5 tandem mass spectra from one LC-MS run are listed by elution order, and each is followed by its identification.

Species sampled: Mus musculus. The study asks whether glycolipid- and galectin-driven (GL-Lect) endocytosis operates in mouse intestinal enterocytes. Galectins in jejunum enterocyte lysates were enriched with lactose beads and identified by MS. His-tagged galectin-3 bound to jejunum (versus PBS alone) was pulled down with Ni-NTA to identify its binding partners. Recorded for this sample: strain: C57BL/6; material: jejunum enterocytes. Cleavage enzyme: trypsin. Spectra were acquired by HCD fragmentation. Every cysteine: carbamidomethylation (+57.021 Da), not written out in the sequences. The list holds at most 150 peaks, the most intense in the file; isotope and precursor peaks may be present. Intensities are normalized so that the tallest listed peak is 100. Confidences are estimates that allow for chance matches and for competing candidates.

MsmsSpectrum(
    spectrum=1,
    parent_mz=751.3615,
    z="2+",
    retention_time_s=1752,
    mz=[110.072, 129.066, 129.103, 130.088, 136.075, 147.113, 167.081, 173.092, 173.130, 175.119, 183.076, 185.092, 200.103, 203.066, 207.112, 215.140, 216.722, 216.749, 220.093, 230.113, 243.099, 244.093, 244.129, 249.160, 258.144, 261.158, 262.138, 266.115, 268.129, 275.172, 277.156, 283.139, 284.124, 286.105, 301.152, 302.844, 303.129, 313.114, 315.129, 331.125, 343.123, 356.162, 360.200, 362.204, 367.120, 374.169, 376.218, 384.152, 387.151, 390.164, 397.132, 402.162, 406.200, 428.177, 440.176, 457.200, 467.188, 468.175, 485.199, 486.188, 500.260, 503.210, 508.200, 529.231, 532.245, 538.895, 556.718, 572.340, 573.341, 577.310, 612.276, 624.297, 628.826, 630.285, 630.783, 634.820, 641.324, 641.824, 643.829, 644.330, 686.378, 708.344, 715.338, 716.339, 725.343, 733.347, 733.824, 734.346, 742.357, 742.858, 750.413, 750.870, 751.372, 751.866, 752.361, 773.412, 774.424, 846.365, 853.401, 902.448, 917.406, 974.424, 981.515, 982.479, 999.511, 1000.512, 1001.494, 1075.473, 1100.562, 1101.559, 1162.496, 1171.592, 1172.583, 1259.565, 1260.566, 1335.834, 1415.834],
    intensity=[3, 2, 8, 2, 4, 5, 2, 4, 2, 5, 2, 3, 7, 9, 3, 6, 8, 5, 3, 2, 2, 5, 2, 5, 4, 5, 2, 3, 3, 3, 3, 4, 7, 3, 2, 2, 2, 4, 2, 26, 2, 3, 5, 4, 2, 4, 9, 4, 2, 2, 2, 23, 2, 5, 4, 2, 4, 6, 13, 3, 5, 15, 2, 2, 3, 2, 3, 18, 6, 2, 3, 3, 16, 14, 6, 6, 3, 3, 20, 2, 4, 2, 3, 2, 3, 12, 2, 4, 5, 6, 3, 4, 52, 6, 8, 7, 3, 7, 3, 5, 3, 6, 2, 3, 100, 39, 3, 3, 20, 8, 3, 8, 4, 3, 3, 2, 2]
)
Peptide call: SDQATPESNPVTQK
Confidence: 0.99
PTMs: none
Monoisotopic mass: 1500.7056 Da
Error: +1.9 ppm
Intensity explained: 53%
Taxon: Mus musculus
Peaks accounted for:
mz,ion
129.103,y1-H2O
130.088,y1-NH3
147.113,y1
173.092,int(AT)
200.103,int(QA)
203.066,b2
230.113,int(TQ)
244.093,int(DQ)
258.144,y2-NH3
275.172,y2
283.139,int(QAT-H2O)
301.152,int(QAT)
303.129,a3
313.114,b3-H2O
315.129,int(DQA)
331.125,b3
374.169,a4
376.218,y3
384.152,b4-H2O
402.162,b4
428.177,int(PESN)
485.199,b5-H2O
486.188,b5-NH3
500.260,y9²⁺
503.210,b5
572.340,y5
573.341,y5 iso1
624.297,int(PESNPV)
641.324,y12-H2O²⁺
641.824,y12-H2O²⁺ iso1
686.378,y6
742.357,precursor-H2O²⁺
742.858,precursor-H2O²⁺ iso1
773.412,y7
902.448,y8
982.479,y9-NH3
999.511,y9
1000.512,y9 iso1
1100.562,y10
1101.559,y10 iso1
1171.592,y11

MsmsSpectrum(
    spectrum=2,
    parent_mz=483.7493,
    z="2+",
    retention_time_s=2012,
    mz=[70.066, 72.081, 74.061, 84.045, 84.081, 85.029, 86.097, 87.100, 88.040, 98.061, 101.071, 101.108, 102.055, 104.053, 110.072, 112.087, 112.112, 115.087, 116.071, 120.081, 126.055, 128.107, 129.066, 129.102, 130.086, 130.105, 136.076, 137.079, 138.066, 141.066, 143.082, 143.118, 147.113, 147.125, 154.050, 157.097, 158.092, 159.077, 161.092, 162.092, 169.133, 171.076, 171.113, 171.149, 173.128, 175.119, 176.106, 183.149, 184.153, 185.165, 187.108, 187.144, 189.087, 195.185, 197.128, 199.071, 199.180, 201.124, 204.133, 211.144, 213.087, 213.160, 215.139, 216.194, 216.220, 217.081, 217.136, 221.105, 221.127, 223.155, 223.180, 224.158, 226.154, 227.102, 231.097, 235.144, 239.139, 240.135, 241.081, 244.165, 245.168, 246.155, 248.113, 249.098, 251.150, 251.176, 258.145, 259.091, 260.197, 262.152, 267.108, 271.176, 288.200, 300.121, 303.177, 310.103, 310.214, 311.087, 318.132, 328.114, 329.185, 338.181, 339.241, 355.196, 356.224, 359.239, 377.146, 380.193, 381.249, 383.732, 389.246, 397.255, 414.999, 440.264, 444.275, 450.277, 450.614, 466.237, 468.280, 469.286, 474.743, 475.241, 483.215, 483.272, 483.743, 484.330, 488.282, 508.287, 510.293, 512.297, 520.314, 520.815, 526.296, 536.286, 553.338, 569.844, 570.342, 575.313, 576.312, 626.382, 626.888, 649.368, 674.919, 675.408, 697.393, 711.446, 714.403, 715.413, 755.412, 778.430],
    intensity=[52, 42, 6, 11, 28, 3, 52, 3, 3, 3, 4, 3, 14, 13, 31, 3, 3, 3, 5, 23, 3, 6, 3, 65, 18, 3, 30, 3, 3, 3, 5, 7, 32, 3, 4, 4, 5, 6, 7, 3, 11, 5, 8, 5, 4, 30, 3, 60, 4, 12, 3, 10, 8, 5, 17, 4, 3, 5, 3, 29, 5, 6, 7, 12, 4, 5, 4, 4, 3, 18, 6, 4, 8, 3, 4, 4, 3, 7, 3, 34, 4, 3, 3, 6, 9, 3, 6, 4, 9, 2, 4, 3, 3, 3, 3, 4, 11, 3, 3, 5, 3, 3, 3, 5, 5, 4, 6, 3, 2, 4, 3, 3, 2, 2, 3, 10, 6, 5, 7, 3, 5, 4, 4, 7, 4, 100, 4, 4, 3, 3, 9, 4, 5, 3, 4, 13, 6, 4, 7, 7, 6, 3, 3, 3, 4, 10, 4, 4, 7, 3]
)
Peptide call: TSELM(+15.99)TLR
Confidence: 0.90
PTMs: oxidation on M5
Monoisotopic mass: 965.4852 Da
Error: -1.2 ppm
Intensity explained: 14%
Taxon: Mus musculus
Peaks accounted for:
mz,ion
74.061,a1
84.045,imm E-H2O
86.097,imm L/I
87.100,imm L/I iso1
102.055,imm E
104.053,imm M
112.087,imm R-NH3
158.092,y1-NH3
161.092,a2
171.076,b2-H2O
175.119,y1
189.087,b2
271.176,y2-NH3
288.200,y2
300.121,b3-H2O
318.132,b3
389.246,y3
474.743,precursor-H2O²⁺
475.241,precursor-H2O²⁺ iso1
536.286,y4
649.368,y5

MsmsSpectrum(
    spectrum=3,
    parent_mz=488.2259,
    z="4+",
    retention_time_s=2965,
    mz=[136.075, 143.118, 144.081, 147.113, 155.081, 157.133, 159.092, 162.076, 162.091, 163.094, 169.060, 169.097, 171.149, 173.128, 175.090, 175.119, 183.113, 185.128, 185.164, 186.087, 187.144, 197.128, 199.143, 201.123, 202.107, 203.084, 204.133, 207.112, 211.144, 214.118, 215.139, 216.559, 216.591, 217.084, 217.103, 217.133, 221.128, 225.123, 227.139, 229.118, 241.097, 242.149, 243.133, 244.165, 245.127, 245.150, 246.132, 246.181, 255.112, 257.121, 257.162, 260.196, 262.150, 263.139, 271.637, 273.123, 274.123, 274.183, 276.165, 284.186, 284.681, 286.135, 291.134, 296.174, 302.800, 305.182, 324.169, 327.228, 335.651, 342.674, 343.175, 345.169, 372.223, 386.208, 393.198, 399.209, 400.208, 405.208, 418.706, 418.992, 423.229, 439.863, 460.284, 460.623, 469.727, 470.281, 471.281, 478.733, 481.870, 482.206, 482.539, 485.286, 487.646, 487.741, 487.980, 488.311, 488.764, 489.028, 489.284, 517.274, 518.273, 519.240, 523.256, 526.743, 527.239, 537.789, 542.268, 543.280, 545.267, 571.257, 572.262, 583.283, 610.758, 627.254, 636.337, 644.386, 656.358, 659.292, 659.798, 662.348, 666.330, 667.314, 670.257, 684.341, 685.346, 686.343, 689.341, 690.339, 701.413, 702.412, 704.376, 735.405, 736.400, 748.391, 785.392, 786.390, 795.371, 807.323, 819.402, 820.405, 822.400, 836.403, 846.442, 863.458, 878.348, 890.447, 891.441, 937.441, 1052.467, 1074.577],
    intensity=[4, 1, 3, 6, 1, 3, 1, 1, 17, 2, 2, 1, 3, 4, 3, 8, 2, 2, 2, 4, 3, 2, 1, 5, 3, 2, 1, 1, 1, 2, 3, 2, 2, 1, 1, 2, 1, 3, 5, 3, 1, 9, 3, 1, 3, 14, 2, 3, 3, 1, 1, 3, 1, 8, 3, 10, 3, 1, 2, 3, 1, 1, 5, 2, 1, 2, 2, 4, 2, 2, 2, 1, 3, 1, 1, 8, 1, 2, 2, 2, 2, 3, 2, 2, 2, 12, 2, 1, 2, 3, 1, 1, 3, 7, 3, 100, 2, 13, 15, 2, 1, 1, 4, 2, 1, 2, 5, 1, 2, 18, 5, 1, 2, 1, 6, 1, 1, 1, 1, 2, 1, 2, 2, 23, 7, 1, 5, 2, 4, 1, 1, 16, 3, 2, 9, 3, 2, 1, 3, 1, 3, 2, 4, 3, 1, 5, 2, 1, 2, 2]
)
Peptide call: VEHM(+15.99)NASLDTFFHETR
Confidence: 0.90
PTMs: oxidation on M4
Monoisotopic mass: 1948.8738 Da
Error: +0.4 ppm
Intensity explained: 8%
Taxon: Mus musculus
Peaks accounted for:
mz,ion
175.119,y1
201.123,a2
229.118,b2
271.637,y4²⁺
276.165,y2
345.169,y5²⁺
405.208,y3
418.706,y6²⁺
526.743,y8²⁺
542.268,y4
583.283,y9²⁺
627.254,b5
689.341,y5
690.339,y5 iso1
836.403,y6
937.441,y7
1052.467,y8

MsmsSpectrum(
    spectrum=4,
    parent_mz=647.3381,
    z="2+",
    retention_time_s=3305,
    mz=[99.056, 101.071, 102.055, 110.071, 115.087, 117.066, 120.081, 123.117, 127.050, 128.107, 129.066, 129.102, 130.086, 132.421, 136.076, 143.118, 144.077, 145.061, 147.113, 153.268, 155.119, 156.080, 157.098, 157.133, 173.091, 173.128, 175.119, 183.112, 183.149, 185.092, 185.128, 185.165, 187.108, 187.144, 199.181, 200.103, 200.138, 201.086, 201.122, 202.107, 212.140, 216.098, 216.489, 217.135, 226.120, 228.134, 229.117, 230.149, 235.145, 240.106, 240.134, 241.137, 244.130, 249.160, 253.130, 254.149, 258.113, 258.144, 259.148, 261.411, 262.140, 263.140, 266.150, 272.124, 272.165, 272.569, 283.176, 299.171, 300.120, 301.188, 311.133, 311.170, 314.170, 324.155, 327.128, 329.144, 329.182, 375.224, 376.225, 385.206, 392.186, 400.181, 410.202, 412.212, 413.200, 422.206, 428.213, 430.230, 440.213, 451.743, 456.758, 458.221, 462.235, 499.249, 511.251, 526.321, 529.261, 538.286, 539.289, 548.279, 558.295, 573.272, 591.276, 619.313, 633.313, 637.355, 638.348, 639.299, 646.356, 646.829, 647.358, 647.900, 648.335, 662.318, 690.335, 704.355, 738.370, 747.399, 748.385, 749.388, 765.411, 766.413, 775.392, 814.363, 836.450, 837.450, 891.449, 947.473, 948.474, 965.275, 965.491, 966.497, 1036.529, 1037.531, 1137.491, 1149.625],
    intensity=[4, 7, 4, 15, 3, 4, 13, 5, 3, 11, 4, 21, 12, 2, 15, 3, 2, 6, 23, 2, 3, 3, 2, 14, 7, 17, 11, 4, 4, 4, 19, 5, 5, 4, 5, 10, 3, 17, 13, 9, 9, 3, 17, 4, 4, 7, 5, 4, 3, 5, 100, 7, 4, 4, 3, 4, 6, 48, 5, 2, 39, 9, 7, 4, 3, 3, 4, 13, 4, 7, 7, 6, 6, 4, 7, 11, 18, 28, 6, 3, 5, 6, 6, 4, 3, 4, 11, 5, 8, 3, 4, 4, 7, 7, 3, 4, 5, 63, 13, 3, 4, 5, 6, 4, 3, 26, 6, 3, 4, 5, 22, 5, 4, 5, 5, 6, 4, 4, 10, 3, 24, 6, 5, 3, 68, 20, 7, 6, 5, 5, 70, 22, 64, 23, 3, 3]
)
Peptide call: GSLAEAQVYLDK
Confidence: 0.99
PTMs: none
Monoisotopic mass: 1292.6612 Da
Error: +0.3 ppm
Intensity explained: 73%
Peaks accounted for:
mz,ion
101.071,imm Q
102.055,imm E
117.066,a2
127.050,b2-H2O
129.102,y1-H2O
130.086,y1-NH3
136.076,imm Y
145.061,b2
147.113,y1
157.133,int(LA-CO)
173.091,int(AE-CO)
173.128,int(SL-CO)
183.112,int(SL-H2O)
185.128,int(LA)
200.103,int(AQ)
200.138,int(QV-CO)
201.086,int(AE)
201.122,int(SL)
228.134,int(QV)
229.117,int(LD)
230.149,a3
235.145,int(VY-CO)
240.134,b3-H2O
241.137,b3-H2O iso1
244.130,y2-H2O
258.144,b3
259.148,b3 iso1
262.140,y2
263.140,int(VY)
272.124,int(AEA)
299.171,int(AQV)
301.188,a4
311.133,int(EAQ-H2O)
311.170,b4-H2O
314.170,int(LAE)
329.144,int(EAQ)
329.182,b4
375.224,y3
376.225,int(VYL)
385.206,int(LAEA)
400.181,int(AEAQ)
428.213,int(EAQV)
430.230,a5
440.213,b5-H2O
458.221,b5
462.235,int(AQVY)
511.251,b6-H2O
529.261,b6
538.286,y4
539.289,y4 iso1
637.355,y5
738.370,b8-H2O
747.399,y6-H2O
748.385,y6-NH3
749.388,y6-NH3 iso1
765.411,y6
766.413,y6 iso1
836.450,y7
837.450,y7 iso1
947.473,y8-H2O
948.474,y8-H2O iso1
965.491,y8
966.497,y8 iso1
1036.529,y9
1037.531,y9 iso1

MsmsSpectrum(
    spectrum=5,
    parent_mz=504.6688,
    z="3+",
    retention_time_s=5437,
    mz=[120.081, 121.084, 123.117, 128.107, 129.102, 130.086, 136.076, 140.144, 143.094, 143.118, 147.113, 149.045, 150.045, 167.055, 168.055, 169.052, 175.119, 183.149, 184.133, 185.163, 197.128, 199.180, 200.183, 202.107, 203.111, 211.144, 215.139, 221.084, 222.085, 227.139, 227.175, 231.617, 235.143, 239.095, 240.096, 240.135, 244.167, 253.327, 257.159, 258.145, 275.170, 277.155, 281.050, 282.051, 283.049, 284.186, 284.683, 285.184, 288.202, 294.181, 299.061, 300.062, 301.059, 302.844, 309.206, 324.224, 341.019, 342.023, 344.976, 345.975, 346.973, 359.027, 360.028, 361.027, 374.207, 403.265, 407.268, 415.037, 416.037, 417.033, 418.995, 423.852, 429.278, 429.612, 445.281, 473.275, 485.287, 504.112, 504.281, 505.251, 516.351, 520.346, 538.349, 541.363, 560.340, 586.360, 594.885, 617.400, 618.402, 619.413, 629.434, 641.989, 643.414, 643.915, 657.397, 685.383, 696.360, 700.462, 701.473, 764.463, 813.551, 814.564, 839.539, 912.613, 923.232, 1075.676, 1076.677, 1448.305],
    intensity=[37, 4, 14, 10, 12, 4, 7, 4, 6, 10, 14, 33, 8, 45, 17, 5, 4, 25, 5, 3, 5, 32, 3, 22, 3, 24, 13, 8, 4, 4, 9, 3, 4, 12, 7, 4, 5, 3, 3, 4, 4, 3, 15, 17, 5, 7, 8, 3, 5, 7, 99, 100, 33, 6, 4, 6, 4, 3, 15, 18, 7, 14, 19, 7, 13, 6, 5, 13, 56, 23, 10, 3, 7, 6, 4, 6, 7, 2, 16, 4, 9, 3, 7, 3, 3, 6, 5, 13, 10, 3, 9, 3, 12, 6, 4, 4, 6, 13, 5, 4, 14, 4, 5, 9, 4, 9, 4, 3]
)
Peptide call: LLPLYVLALLKQK
Confidence: 0.99
PTMs: none
Monoisotopic mass: 1510.9851 Da
Error: -0.3 ppm
Intensity explained: 18%
Taxon: Mus musculus
Peaks accounted for:
mz,ion
129.102,y1-H2O
130.086,y1-NH3
136.076,imm Y
147.113,y1
199.180,a2
200.183,a2 iso1
227.175,b2
257.159,y2-H2O
258.145,y2-NH3
275.170,y2
324.224,b3
403.265,y3
429.278,y11³⁺
429.612,y11³⁺ iso1
516.351,y4
538.349,y9²⁺
594.885,y10²⁺
619.413,b11²⁺
629.434,y5
643.414,y11²⁺
643.915,y11²⁺ iso1
700.462,y6
813.551,y7
912.613,y8
1075.676,y9
1076.677,y9 iso1